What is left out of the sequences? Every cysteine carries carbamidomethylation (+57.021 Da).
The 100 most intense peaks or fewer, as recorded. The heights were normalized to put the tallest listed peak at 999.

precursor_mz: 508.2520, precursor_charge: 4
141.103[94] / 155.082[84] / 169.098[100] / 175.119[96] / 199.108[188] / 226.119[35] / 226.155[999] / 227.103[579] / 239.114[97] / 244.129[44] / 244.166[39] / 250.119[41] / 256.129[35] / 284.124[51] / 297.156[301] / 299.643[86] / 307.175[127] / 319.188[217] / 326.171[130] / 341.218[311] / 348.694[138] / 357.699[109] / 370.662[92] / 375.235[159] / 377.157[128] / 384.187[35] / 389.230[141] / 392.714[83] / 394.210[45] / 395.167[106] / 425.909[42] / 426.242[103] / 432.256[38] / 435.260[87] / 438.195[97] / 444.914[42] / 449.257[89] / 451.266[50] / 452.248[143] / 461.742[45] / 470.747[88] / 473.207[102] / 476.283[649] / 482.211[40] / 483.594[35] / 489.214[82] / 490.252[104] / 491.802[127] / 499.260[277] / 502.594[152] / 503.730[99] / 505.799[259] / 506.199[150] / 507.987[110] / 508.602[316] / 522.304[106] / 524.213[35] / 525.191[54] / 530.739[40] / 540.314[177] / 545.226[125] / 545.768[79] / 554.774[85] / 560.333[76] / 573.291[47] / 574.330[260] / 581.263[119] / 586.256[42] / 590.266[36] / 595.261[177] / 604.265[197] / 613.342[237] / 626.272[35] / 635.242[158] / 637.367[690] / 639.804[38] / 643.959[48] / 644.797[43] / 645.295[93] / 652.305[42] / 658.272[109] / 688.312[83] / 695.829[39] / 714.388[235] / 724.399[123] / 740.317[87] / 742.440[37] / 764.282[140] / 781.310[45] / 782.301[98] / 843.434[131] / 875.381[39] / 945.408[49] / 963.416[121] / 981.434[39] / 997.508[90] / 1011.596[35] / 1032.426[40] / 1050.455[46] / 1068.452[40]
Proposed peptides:
- EQHEEEKAPEVSPAQPKP | near certain
Modifications: none; Molecular formula: C87H136N24O32; Calculated monoisotopic mass: 2028.9752 Da; Matched intensity: 40%; Backbone bonds with an ion: 10 of 17; Organism: Mus musculus; Measured neutral mass: 2028.979 Da; Stretches of unproven order: E1-H3, K7-A8, P9-E10, A14-Q15, K17-P18
Ion assignments:
y2	244.166
y3	341.218
y5	540.314
y6	637.367
y6^2+	319.188
y7	724.399
b3	395.167
b4	524.213
b6	782.301
b8	981.434
b10^2+	604.265
y2-H2O	226.155
y4-H2O	451.266
y4-NH3	452.248
b3-H2O	377.157
b4-H2O	506.199
b5-H2O	635.242
b6-H2O	764.282
b8-H2O	963.416
b8-H2O^2+	482.211
b9-H2O^2+	530.739
b10-H2O^2+	595.261
b11-H2O^2+	644.797
b12-H2O^2+	688.312
internal SPA	256.129
internal PAQ	297.156
internal PEV	326.171
internal SPAQ	384.187
internal PAQP	394.210
internal PAQPK	522.304
internal HEEE	525.191

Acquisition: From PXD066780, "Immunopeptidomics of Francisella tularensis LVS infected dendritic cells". The study identifies MHC class II peptides from Francisella tularensis presented by mouse bone marrow-derived dendritic cells infected with the LVS strain or its dsbA deletion mutant, with lipopolysaccharide-stimulated uninfected cells as controls. It also compares the proteomes of in vitro cultured LVS and LVS dsbA mutant bacteria by label-free quantitation. The peptides were measured without protease digestion. The mass spectrometer was Q Exactive.